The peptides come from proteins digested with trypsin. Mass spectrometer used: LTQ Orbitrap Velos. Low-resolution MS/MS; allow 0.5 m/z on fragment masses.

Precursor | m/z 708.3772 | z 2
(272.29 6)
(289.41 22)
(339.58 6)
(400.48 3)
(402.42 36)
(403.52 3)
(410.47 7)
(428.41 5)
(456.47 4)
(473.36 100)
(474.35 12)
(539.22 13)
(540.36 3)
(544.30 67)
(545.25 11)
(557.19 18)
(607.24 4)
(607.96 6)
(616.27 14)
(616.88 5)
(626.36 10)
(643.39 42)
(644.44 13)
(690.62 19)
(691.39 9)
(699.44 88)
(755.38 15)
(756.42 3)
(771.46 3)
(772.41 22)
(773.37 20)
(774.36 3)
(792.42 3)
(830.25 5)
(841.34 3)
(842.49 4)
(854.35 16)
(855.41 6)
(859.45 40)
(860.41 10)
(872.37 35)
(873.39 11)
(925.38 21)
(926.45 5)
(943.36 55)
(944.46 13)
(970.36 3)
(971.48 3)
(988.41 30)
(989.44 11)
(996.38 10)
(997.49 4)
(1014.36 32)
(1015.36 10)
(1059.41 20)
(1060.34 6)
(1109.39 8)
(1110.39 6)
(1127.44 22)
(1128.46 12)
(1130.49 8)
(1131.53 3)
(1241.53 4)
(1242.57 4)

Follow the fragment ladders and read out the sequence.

The precursor ion at m/z 708.3772 carries charge 2+, so its neutral mass is 1414.740 Da.

y series (read from the C-terminus; start 19.018, water plus a proton):
y? 402.42: +383.40 = an unread stretch
y? 473.36: +70.94 = A
y? 544.30: +70.94 = A
y? 643.39: +99.09 = V
y? 772.41: +129.02 = E
y? 859.45: +87.04 = S
y? 988.41: +128.96 = E
y? 1059.41: +71.00 = A
y? 1130.49: +71.08 = A
MH+ minus the last y ion: 285.26 = tentatively E + R, or V + W, order unknown

b series from the N-terminal end, starting value H+ (1.007):
b? 428.41: +427.40 = an unread stretch
b? 557.19: +128.78 = E
b? 872.37: +315.18 = tentatively E + W, order unknown
b? 943.36: +70.99 = A
b? 1014.36: +71.00 = A
b? 1127.44: +113.08 = L/I
b? 1241.53: +114.09 = N
From: last b ion; to: whole peptide (MH+ - H2O); difference: 156.21 = R

Together the steps give [gap 285.26]AAESEVAALNR, with each open stretch written as its mass. Mass does not tell L from I, so L stands for either.

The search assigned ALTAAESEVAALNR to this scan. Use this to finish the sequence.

285.26 = ALT (calculated 285.169)
Its calculated mass is 1414.742 Da, and the precursor gives 1414.740.

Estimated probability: 99%
Assignments: {"402.42": "y3", "403.52": "y3 isotope", "428.41": "b5", "473.36": "y4", "474.35": "y4 isotope", "539.22": "b6-H2O", "540.36": "b6-H2O isotope", "544.30": "y5", "545.25": "y5 isotope", "557.19": "b6", "616.27": "y12++ or a7", "626.36": "b7-H2O or y6-NH3", "643.39": "y6", "699.44": "precursor-H2O++", "755.38": "b8-H2O or y7-NH3", "772.41": "y7", "841.34": "y8-H2O", "842.49": "y8-NH3", "854.35": "b9-H2O", "855.41": "b9-H2O isotope", "859.45": "y8", "860.41": "y8 isotope", "872.37": "b9", "873.39": "b9 isotope", "925.38": "b10-H2O", "926.45": "b10-H2O isotope", "943.36": "b10", "944.46": "b10 isotope", "970.36": "y9-H2O", "988.41": "y9", "989.44": "y9 isotope", "996.38": "b11-H2O", "997.49": "b11-H2O isotope", "1014.36": "b11", "1015.36": "b11 isotope", "1059.41": "y10", "1060.34": "y10 isotope", "1127.44": "b12", "1128.46": "b12 isotope", "1130.49": "y11", "1131.53": "y11 isotope", "1241.53": "b13"}